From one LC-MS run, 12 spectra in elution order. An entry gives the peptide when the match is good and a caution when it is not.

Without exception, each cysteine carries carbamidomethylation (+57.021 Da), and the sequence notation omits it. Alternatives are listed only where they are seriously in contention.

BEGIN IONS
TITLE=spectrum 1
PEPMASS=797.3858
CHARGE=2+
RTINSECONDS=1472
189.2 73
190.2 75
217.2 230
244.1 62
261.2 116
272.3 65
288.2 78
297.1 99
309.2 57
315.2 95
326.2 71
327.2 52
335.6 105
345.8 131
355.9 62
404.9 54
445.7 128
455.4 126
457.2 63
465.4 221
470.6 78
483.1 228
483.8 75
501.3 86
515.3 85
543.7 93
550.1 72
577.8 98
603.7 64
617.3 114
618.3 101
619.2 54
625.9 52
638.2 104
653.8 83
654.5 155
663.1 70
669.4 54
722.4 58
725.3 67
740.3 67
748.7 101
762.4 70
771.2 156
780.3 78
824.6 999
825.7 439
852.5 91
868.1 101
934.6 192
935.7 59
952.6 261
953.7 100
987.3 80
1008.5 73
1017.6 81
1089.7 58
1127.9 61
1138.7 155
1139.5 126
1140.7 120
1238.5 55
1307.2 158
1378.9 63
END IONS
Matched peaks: none
Peptide candidates: unidentified
Observed mass: 1592.757 Da

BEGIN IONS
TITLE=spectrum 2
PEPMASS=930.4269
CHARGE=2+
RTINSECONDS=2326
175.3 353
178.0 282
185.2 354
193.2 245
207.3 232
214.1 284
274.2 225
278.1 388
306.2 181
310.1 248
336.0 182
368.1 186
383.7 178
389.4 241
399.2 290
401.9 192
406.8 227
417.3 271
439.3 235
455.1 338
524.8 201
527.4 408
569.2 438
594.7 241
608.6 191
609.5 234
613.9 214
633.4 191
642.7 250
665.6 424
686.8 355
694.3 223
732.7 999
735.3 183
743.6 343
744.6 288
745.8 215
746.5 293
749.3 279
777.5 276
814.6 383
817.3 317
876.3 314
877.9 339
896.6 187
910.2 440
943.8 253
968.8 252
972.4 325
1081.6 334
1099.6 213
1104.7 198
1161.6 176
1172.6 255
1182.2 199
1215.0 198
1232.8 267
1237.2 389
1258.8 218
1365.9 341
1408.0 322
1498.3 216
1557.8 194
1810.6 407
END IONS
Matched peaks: none
Peptide candidates: no confident match
Observed mass: 1858.839 Da

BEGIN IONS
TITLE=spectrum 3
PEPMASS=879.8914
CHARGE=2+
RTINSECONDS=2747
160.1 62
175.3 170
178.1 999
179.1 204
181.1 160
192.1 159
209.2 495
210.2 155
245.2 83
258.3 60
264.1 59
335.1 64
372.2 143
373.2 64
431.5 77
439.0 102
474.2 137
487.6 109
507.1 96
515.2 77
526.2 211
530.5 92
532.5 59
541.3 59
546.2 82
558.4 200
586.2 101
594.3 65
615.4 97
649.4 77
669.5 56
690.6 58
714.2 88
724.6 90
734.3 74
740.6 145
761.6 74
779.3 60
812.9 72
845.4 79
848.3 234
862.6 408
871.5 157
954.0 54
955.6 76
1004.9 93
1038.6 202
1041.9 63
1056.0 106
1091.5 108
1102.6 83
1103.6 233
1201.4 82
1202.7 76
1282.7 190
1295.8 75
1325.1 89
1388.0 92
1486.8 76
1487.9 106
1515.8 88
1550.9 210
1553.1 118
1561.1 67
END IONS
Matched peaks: y1 +R at 175.3 | y9 at 955.6 | y10 +M(ox) at 1102.6 | y14 at 1550.9 | b2 +AH at 209.2 | b3 +Y at 372.2 | b5 +DA at 558.4 | b12 at 1295.8 | b5-NH3 at 541.3 | a2 at 181.1 | a5 at 530.5
Peptide candidates:
  AHYDAVM(ox)YTVGASSDR (confidence 99%)
Modified residues: oxidation on M7; Taxon: Deinococcus radiodurans; Observed mass: 1757.768 Da

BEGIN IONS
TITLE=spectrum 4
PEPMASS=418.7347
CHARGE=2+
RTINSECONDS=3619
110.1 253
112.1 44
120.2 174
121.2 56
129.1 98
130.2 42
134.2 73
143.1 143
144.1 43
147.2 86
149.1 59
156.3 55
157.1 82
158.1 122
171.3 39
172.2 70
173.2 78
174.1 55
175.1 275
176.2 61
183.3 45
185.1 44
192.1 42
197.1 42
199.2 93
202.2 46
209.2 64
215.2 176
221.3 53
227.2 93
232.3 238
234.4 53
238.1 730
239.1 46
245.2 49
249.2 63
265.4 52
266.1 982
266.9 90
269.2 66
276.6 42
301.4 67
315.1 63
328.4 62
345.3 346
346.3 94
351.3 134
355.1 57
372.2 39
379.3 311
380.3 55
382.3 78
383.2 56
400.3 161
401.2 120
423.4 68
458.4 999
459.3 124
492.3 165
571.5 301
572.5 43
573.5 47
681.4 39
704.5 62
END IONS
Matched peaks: none
Peptide candidates: not identified
Observed mass: 835.455 Da

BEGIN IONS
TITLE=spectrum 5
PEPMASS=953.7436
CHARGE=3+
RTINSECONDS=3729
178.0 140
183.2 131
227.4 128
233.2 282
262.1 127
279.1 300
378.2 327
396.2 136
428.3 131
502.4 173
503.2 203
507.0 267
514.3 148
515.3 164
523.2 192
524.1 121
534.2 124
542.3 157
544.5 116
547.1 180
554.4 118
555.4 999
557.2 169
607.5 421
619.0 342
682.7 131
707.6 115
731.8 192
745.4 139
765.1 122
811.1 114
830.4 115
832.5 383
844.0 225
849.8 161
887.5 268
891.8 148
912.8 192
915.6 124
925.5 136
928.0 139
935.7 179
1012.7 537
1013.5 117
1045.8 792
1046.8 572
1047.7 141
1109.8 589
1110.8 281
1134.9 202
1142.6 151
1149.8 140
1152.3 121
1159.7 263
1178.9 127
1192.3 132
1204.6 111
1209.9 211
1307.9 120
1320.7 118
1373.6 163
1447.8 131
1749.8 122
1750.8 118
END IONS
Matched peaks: none
Peptide candidates: no reliable match
Observed mass: 2858.209 Da

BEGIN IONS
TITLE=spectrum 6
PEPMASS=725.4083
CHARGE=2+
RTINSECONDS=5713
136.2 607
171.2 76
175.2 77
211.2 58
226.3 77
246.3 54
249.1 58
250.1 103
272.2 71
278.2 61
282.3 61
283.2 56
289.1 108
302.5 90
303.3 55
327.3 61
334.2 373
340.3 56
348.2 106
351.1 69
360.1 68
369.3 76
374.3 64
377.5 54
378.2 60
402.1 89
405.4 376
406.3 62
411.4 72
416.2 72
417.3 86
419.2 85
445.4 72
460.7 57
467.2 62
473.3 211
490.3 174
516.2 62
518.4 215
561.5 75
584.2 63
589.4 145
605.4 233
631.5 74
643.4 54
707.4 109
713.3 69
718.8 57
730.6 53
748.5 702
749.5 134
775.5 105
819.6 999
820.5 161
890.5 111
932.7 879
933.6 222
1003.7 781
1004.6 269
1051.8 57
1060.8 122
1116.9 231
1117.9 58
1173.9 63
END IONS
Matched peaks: none
Peptide candidates: unknown
Observed mass: 1448.802 Da

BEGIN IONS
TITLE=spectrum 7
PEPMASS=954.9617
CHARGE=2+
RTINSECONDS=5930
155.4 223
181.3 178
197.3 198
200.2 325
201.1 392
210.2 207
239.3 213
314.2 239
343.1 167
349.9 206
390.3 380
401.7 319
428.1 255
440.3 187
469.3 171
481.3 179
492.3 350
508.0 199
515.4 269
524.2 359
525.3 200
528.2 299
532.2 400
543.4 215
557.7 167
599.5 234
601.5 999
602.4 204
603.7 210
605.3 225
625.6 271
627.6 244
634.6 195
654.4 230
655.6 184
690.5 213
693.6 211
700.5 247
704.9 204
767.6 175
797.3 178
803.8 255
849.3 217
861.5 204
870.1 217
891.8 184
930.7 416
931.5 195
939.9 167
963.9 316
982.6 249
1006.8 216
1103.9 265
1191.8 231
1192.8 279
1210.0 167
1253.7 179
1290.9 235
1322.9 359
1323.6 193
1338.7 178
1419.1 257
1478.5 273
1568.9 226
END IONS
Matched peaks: none
Peptide candidates: unassigned
Observed mass: 1907.909 Da

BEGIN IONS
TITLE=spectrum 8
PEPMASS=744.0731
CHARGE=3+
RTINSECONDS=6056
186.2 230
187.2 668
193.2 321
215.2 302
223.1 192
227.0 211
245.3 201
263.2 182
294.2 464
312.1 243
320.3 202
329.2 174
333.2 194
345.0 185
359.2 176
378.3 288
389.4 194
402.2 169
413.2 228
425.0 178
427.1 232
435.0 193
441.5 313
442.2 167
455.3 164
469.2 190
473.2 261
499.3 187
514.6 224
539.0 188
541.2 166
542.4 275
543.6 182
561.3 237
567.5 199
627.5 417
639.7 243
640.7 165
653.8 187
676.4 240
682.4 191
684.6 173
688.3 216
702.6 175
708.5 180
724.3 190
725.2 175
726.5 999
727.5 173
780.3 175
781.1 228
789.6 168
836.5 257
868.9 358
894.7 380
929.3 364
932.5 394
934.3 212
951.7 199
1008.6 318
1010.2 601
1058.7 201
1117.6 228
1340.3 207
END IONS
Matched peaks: none
Peptide candidates: not identified
Observed mass: 2229.197 Da

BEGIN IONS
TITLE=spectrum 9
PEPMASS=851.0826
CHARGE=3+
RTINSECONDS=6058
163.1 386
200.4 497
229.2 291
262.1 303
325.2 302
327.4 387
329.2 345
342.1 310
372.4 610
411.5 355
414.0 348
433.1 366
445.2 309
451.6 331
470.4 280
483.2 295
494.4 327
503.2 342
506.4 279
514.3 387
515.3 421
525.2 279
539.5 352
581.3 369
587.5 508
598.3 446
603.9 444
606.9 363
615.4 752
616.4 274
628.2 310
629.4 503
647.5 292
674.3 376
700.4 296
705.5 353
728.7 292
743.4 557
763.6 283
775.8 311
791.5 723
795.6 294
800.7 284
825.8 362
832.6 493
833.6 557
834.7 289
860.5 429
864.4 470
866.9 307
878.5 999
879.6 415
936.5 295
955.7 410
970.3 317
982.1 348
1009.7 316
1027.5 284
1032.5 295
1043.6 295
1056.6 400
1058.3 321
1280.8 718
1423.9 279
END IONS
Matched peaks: none
Peptide candidates: none found
Observed mass: 2550.226 Da

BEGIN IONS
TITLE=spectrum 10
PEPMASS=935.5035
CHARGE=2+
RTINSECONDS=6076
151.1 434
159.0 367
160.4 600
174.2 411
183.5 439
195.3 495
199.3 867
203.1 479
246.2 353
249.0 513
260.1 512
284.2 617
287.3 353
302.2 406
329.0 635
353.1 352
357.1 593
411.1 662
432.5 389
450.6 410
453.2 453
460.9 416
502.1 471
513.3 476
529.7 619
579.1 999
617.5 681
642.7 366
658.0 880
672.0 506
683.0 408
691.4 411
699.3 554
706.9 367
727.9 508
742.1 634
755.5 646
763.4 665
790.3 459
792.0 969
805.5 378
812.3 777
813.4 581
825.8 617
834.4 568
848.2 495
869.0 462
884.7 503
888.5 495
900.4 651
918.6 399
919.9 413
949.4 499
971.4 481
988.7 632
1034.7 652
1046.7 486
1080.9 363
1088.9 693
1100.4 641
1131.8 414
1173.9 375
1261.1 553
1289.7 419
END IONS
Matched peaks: none
Peptide candidates: none found
Observed mass: 1868.992 Da

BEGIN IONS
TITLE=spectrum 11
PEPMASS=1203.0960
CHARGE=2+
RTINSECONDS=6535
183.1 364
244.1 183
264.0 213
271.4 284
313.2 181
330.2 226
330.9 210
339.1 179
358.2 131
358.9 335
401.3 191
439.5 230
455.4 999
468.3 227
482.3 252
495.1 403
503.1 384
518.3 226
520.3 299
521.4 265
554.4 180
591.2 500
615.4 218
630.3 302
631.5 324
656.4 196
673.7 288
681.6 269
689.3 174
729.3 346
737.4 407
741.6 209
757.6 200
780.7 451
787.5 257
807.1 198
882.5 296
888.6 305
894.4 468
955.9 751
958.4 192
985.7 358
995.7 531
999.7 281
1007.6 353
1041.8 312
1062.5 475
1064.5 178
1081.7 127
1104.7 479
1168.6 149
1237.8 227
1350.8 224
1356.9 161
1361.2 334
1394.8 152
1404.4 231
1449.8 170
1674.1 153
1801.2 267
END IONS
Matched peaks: none
Peptide candidates: no reliable match
Observed mass: 2404.177 Da

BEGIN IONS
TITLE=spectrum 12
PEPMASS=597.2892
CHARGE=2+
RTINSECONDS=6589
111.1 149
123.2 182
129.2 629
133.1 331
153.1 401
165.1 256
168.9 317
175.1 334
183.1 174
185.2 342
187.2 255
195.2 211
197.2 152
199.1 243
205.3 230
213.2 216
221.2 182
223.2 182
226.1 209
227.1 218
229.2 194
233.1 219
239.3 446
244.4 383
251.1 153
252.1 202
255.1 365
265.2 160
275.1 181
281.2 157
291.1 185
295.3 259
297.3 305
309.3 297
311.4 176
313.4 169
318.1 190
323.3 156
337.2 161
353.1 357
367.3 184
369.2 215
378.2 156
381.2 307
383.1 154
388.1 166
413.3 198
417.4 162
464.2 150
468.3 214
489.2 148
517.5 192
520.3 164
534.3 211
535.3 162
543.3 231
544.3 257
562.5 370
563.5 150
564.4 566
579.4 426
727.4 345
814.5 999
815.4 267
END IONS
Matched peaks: none
Peptide candidates: not identified
Observed mass: 1192.564 Da

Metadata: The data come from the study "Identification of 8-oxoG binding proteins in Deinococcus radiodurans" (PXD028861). This one is from Deinococcus radiodurans R1 = ATCC 13939 = DSM 20539. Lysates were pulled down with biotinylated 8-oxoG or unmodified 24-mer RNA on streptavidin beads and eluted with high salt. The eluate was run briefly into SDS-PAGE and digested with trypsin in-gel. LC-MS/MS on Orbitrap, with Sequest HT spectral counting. Digest: trypsin. Frag. method: HCD. Expect fragment mass errors of up to 0.5 m/z.